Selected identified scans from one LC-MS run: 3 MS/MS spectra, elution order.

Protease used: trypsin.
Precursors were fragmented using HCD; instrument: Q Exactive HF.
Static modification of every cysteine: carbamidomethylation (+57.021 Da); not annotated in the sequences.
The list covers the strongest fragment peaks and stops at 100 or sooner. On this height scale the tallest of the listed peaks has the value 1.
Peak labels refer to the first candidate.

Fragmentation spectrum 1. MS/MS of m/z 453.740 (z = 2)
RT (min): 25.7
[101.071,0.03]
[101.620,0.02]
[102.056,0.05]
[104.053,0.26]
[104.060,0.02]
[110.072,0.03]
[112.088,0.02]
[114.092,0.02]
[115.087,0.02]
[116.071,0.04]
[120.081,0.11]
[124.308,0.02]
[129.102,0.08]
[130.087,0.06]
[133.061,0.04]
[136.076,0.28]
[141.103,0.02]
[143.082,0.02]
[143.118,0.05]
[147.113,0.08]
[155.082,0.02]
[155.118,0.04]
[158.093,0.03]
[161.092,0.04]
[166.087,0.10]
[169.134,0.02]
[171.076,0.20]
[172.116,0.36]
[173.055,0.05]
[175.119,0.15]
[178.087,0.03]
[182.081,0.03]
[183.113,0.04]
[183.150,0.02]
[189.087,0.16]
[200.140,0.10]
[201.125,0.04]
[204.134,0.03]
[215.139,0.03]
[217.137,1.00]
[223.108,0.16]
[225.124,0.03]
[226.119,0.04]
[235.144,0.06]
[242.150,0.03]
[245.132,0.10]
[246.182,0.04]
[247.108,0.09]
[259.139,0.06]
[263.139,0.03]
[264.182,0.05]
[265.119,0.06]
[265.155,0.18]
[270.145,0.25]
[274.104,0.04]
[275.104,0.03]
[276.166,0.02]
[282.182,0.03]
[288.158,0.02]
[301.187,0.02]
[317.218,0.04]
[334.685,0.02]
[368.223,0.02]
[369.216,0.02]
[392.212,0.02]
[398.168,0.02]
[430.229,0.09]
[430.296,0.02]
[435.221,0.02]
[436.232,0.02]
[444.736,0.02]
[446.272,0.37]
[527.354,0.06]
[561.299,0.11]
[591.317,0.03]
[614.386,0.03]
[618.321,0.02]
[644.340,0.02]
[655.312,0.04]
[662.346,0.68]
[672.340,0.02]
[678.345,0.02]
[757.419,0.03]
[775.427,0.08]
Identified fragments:
104.053 immonium M
112.088 immonium R-NH3
158.093 y1-NH3
173.055 internal-DG
175.119 y1
215.139 internal-IT
217.137 a2
245.132 b2
259.139 y2-NH3
274.104 internal-TDG
276.166 y2
444.736 prec-H2O++
446.272 y4
561.299 y5
644.340 y6-H2O
662.346 y6
757.419 y7-H2O
775.427 y7
First choice: MITDGLTR (0.95)
Elemental formula: C37H67N11O13S
Explained intensity: 44%
Order not shown by the fragments: G5-L6

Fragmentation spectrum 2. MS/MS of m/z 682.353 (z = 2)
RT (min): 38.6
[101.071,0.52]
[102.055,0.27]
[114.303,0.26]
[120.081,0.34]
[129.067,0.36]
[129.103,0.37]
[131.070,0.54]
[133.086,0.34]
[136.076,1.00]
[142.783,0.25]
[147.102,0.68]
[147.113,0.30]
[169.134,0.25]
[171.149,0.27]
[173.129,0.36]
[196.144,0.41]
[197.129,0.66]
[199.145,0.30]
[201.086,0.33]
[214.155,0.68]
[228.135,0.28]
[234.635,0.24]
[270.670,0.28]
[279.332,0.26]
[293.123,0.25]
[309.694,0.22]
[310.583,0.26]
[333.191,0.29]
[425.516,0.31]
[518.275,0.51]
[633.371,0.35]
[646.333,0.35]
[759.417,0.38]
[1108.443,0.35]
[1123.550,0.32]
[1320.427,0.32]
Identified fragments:
101.071 a1
102.055 immonium E
129.103 y1-H2O
136.076 immonium Y
147.113 y1
214.155 a2
333.191 y2
518.275 y4
646.333 y5
759.417 y6
First choice: QIAEYIQGQWK (0.90)
Elemental formula: C63H94N16O18
Explained intensity: 35%
Order not shown by the fragments: Q1-Y5, G8-Q9

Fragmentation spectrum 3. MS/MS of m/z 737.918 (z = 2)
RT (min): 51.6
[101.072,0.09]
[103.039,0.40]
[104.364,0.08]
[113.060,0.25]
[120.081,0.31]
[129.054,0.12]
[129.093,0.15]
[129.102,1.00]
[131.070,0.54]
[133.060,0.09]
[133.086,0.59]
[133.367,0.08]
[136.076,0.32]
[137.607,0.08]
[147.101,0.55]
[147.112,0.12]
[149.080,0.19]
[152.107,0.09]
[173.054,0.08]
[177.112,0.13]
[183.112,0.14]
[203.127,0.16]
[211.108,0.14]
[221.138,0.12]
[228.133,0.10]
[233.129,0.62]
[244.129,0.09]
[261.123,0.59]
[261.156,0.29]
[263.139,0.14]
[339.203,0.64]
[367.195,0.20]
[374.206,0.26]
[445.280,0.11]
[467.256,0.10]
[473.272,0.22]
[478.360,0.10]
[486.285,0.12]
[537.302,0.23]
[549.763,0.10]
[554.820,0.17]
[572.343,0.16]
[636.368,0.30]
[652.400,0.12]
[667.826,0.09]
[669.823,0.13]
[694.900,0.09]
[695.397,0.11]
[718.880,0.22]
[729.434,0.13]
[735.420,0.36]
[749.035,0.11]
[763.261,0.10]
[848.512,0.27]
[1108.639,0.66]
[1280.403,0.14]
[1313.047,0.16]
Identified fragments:
101.072 immonium Q
129.102 y1-H2O
136.076 immonium Y
147.112 y1
183.112 a2
211.108 b2
244.129 y2-NH3
261.156 y2
339.203 a4
367.195 b4
374.206 internal-PYI
473.272 internal-VPYI
537.302 y4
554.820 y9++
572.343 internal-PYIVV
636.368 y5
848.512 y7
1108.639 y9
First choice: [-17.0265]-QVGVPYIVVYLNK (0.90)
Elemental formula: C72H111N15O18
Explained intensity: 41%
Order not shown by the fragments: Q1-V2, G3-V4, P5-Y6, I7-V8, Y10-L11